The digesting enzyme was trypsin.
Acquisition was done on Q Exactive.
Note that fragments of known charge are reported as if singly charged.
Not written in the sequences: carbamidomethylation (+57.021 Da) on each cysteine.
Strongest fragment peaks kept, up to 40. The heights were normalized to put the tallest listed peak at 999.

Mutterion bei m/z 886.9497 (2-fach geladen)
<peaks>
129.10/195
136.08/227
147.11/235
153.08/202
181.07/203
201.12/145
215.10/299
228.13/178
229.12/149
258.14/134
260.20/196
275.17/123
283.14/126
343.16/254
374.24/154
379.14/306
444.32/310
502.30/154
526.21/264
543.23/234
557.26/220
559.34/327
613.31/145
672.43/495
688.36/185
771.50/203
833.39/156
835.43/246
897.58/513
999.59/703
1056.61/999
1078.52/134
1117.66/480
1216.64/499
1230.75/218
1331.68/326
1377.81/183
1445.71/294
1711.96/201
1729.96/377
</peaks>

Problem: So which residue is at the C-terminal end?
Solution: K, that is, lysine.

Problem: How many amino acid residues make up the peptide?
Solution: 16 residues.

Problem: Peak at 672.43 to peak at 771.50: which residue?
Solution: The gap is 99.07, which matches valine (V), residue mass 99.07.

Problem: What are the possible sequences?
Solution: VDLNDCGPMVLDALIK - confident, 99%

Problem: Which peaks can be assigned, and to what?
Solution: 1056.61 [y10], 999.59 [y9], 1216.64 [y11], 672.43 [y6], 559.34 [y5], 1331.68 [y12], 444.32 [y4], 215.10 [b2], 1445.71 [y13], 343.16 [internal-DLN], 147.11 [y1], 557.26 [b5], 771.50 [y7], 260.20 [y2], 129.10 [y1-H2O], 228.13 [internal-LN], 229.12 [internal-DL], 201.12 [internal-DL-CO]

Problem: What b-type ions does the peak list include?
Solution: b2 and b5.